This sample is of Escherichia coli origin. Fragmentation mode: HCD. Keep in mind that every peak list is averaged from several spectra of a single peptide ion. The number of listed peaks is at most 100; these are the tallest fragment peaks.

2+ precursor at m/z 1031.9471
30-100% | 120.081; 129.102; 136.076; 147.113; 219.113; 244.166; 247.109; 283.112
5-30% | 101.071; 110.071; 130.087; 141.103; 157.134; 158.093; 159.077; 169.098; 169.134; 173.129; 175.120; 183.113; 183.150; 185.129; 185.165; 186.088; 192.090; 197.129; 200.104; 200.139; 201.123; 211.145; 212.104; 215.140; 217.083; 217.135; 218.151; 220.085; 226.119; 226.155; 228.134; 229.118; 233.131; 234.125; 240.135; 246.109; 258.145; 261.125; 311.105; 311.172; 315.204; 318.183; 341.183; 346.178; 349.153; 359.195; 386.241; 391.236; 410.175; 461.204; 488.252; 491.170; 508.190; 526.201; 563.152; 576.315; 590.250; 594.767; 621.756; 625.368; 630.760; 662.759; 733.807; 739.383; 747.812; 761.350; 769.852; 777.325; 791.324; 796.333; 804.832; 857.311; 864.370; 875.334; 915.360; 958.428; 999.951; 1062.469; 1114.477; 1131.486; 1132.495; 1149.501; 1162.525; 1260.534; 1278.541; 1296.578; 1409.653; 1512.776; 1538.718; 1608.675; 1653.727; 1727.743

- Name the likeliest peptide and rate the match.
  M(ox)YVDEIFSGLDYANFPK with a potassium ion in place of a proton (+37.956 Da); the site is not settled
Chance of being right: 99%

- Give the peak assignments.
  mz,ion
147.113,y_1+
244.166,y_2+
391.236,y_3+
576.315,y_5+
739.383,y_6+
1062.469,y_9+
1149.501,y_10+
1296.578,y_11+
1409.653,y_12+
769.852,y_13++
1653.727,y_14+
958.428,y_16++
311.105,b_2+
410.175,b_3+
129.102,y_1-H2O+
130.087,y_1-NH3+
226.155,y_2-H2O+
488.252,y_4-NH3+
875.334,y_7-NH3+
1131.486,y_10-H2O+
247.109,b_2-CH4SO+
346.178,b_3-CH4SO+
461.204,b_4-CH4SO+
590.250,b_5-CH4SO+
1260.534,b_11-CH4SO+
1608.675,b_14-CH4SO+
283.112,a_2+
999.951,precursor-CH4SO++
240.135,internal SGL-H2O
258.145,internal SGL
349.153,internal YAN
120.081,Imm-F
136.076,Imm-Y
1132.495,y_10-H2O+ iso1

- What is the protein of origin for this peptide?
  GTP cyclohydrolase 1 (folE, P0A6T5), residues 70 to 86.